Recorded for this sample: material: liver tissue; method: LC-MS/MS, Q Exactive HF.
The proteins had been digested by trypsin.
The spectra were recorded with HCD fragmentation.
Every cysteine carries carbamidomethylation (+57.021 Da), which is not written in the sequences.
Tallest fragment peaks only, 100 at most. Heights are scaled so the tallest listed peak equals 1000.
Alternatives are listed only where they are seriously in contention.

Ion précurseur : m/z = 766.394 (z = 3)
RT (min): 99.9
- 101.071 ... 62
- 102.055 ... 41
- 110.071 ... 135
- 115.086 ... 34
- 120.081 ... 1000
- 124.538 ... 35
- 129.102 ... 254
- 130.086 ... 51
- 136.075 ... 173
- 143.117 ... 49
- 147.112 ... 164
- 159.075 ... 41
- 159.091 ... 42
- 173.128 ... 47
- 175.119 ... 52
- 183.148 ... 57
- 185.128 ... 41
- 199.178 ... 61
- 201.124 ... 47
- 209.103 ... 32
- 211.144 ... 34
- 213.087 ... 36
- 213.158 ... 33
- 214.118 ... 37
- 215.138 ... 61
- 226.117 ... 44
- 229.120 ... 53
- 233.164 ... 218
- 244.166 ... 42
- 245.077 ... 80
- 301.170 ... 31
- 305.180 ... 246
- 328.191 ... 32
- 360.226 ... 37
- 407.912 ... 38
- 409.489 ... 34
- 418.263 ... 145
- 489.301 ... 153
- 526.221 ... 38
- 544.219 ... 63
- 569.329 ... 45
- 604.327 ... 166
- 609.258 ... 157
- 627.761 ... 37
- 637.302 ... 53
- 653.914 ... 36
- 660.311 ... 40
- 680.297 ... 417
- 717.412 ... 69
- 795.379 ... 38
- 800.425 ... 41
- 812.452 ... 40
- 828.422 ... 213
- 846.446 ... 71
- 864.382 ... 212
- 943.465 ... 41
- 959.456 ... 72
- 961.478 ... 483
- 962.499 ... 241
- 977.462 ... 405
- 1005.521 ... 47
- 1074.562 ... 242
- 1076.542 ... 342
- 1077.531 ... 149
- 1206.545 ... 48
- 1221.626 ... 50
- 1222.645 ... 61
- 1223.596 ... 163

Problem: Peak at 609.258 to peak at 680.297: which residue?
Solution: The spacing of 71.039 matches alanine (A), whose residue mass is 71.037.

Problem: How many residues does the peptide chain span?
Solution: A total of 21 residues.

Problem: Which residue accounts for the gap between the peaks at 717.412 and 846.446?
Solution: Delta = 129.034; match: glutamate (E) (residue mass 129.043).

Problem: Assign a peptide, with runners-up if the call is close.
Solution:
#1 (+43.01)-VAEEHAPSIVFIDEIDAIGTK: 99%

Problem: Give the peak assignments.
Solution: 120.081 is imm F, 961.478 is y_9, 680.297 is b_6, 977.462 is b_9, 1076.542 is b_10, 129.102 is y_1-H2O, 305.180 is y_3, 1074.562 is y_10, 864.382 is b_8, 604.327 is y_6, 147.112 is y_1, 1223.596 is b_11, 609.258 is b_5, 489.301 is y_5, 418.263 is y_4, 110.071 is imm H, 245.077 is int DE, 959.456 is b_9-H2O, 846.446 is y_8, 717.412 is y_7, 130.086 is y_1-NH3, 1221.626 is y_11, 201.124 is y_4-NH3++, 159.075 is int GT, 800.425 is y_15-H2O++, 102.055 is imm E, 185.128 is int AI, 943.465 is y_9-H2O, 214.118 is b_2, 360.226 is int IVF, 115.086 is a_1, 213.158 is int IV, 209.103 is int HA

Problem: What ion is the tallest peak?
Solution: The signal at m/z 120.081 is annotated imm F: the immonium ion of phenylalanine.

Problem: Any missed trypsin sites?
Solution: No missed sites.